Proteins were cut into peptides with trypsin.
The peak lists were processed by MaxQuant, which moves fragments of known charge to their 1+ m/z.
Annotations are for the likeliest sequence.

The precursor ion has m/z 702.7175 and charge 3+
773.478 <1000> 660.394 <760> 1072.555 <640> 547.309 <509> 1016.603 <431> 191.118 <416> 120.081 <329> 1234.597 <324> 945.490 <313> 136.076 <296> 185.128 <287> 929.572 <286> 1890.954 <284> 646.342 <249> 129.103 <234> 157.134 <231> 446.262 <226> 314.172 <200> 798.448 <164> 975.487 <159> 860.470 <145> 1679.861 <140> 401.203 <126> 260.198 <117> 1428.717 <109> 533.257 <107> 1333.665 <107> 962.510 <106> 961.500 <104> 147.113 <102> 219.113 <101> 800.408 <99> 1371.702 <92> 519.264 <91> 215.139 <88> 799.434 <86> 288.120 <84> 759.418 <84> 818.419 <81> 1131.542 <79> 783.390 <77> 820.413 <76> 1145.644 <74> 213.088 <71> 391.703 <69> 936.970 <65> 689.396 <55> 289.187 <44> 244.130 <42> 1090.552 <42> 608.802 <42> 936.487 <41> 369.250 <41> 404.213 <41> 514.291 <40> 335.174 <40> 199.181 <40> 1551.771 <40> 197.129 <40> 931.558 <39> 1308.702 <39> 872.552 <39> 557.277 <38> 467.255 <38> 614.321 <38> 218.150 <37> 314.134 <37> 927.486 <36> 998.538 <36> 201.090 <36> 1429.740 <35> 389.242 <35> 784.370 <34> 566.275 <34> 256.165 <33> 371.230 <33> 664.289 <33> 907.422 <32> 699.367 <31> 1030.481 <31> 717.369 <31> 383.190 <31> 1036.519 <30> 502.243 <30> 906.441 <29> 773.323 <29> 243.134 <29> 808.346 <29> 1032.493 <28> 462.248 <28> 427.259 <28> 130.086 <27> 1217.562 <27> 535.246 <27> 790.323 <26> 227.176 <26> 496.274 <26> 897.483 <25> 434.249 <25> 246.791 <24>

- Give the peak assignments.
  147.113 y1 | 260.198 y2 | 389.242 y3 | 446.262 y4 | 547.309 y5 | 660.394 y6 | 773.478 y7 | 872.552 y8 | 929.572 y9 | 1016.603 y10 | 1145.644 y11 | 1308.702 y12 | 185.128 b2 | 314.172 b3 | 427.259 b4 | 961.500 b8 | 1090.552 b9 | 1234.597 b11 | 1333.665 b12 | 129.103 y1-H2O | 130.086 y1-NH3 | 371.230 y3-H2O | 646.342 y12-NH3++ | 1217.562 b11-NH3 | 608.802 b11-H2O++ | 157.134 a2 | 197.129 internal LT-H2O | 199.181 internal LL-CO | 201.090 internal AE | 215.139 internal LT | 227.176 internal LL | 243.134 internal EI | 244.130 internal SGV | 288.120 internal TGE | 401.203 internal LTGE | 136.076 immonium Y | 962.510 b8 M+1

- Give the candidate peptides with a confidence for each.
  {"LAEIKNEYESGVLLTGELK": "firm"}